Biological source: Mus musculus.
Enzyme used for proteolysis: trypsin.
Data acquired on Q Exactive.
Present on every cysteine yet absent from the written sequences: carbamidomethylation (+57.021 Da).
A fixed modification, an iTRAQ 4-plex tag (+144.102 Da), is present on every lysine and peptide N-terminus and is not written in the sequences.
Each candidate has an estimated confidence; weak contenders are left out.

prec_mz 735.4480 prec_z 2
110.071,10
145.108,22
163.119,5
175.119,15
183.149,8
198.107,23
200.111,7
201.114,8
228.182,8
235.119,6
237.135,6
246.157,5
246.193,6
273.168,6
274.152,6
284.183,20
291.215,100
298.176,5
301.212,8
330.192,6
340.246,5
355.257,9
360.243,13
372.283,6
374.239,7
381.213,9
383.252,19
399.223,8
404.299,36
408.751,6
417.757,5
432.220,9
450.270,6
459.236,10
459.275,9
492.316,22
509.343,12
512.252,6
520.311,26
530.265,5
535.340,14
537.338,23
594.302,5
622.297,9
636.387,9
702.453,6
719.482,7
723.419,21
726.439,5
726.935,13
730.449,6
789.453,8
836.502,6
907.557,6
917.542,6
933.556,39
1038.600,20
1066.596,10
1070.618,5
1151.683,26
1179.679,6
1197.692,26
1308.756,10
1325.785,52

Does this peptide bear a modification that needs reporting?
Negative.

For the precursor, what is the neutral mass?
Evaluating 2 × (m/z − 1.00728) gives 1468.881 Da.

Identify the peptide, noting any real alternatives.
* RVHPISTMIK	0.99

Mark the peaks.
H immonium: 110.071
whole tag: 145.108
int. HP: 235.119
int. VH: 237.135
y1: 291.215
int. PIS: 298.176
b1: 301.212
a2: 372.283
b5++: 374.239
b2-NH3: 383.252
int. PIST: 399.223
y2: 404.299
b6-H2O++: 408.751
b6++: 417.757
b7-H2O++: 459.275
a3: 509.343
b3-NH3: 520.311
int. PISTM: 530.265
y3: 535.340
b3: 537.338
y4: 636.387
y5: 723.419
parent-H2O++: 726.439
parent-NH3++: 726.935
b5-NH3: 730.449
y6: 836.502
b7-H2O: 917.542
y7: 933.556
a8: 1038.600
b8: 1066.596
y8: 1070.618
y9-H2O: 1151.683
b9: 1179.679

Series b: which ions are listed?
b1, b3, b5, b6, b8 and b9.

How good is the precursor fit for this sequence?
The calculated value is m/z 735.4469, and the resulting error is +1.5 ppm.

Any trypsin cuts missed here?
Yes; the enzyme missed 1, after R1.